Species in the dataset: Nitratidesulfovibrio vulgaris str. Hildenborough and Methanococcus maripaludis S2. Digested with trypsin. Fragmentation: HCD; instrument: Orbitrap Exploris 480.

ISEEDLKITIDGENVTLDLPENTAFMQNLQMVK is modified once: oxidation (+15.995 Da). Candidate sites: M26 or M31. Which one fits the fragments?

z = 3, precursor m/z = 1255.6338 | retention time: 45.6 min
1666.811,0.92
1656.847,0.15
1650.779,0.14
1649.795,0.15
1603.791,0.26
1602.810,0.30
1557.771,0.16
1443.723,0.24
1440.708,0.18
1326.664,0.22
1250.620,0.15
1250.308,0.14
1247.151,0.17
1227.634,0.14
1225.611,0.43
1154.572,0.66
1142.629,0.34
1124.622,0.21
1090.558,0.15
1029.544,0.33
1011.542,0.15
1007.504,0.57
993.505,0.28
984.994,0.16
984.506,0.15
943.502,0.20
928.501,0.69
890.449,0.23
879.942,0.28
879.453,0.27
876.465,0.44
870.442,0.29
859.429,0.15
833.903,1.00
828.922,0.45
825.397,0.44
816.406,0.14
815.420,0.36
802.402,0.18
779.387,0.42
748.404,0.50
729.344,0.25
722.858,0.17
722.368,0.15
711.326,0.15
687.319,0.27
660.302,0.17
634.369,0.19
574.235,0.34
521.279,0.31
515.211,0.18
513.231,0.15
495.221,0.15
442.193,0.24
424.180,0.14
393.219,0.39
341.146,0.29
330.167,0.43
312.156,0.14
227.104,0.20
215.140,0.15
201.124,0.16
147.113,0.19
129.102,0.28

M31, not M26, is consistent with y3 at 393.219, y6 at 748.404 and y7 at 876.465. M31 carries the modification: ISEEDLKITIDGENVTLDLPENTAFMQNLQM[+15.9949]VK.

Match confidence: 0.99
Peak annotations: y1 (147.113); y3 (393.219); y4 (521.279); y5 (634.369); y6 (748.404); y7 (876.465); y8 (1007.504); y9 (1154.572); y10 (1225.611); y11 (1326.664); y12 (1440.708); y14 (1666.811); y14^2+ (833.903); y15^2+ (890.449); b2 (201.124); b3 (330.167); b5 (574.235); b6 (687.319); b7 (815.420); b8 (928.501); b9 (1029.544); b10 (1142.629); b13 (1443.723); b13^2+ (722.368); b14 (1557.771); b14^2+ (779.387); b15 (1656.847); b15^2+ (828.922); b16^2+ (879.453); b18^2+ (993.505); y1-H2O (129.102); y7-NH3 (859.429); y8-CH4SO (943.502); y14-CH4SO (1602.810); y14-NH3^2+ (825.397); b3-H2O (312.156); b9-H2O (1011.542); b10-H2O (1124.622); b16-H2O^2+ (870.442); b18-H2O^2+ (984.506); b18-NH3^2+ (984.994); int. IT (215.140); int. PE (227.104); int. PEN (341.146); int. PENT (442.193); int. PENTA (513.231); int. PENTAF (660.302)